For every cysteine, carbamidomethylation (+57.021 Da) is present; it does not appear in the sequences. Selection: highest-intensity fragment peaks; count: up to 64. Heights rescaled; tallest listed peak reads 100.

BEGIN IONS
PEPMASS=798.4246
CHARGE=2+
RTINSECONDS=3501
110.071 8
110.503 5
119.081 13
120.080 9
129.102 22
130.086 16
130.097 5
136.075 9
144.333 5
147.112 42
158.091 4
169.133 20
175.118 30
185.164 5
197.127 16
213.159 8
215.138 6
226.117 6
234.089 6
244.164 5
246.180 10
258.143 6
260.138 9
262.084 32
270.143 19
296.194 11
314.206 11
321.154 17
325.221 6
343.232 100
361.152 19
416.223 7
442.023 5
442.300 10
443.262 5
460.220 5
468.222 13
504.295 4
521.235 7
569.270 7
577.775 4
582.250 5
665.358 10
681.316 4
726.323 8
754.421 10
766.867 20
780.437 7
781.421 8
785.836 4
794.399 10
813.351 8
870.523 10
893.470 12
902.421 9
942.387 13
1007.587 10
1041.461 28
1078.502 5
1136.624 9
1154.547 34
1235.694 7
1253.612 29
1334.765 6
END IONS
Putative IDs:
- TCVVEHSEVLVPVK (confidence 0.99)
Theoretical neutral mass: 1594.8389 Da | Precursor mass error: -2.7 ppm | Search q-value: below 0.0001 | Protein match: Ig-like domain-containing protein (A0A671USN8) | Taxon: Sparus aurata | Neutral mass: 1594.835 Da
Peak identities:
- 110.071: imm(H)
- 129.102: y1-H2O
- 130.086: y1-NH3
- 147.112: y1
- 169.133: internal VP-CO
- 185.164: internal VL-CO
- 197.127: internal VP
- 213.159: internal VL
- 234.089: a2
- 246.180: y2
- 262.084: b2
- 296.194: internal VPV
- 325.221: y3-H2O
- 343.232: y3
- 361.152: b3
- 442.300: y4
- 460.220: b4
- 504.295: y9 2+
- 521.235: b9 2+
- 577.775: b10 2+
- 726.323: b6
- 813.351: b7
- 870.523: y8
- 942.387: b8
- 1007.587: y9
- 1041.461: b9
- 1136.624: y10
- 1154.547: b10
- 1235.694: y11
- 1253.612: b11
- 1334.765: y12

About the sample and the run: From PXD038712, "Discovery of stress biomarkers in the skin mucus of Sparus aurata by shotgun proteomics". Species sampled: Sparus aurata. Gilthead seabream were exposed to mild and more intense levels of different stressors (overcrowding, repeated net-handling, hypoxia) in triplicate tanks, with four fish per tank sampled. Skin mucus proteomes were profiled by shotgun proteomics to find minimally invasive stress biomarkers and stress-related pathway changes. The sample: material: skin mucus; treatment: hypoxia. Digestion: trypsin. Acquisition was done on Q Exactive.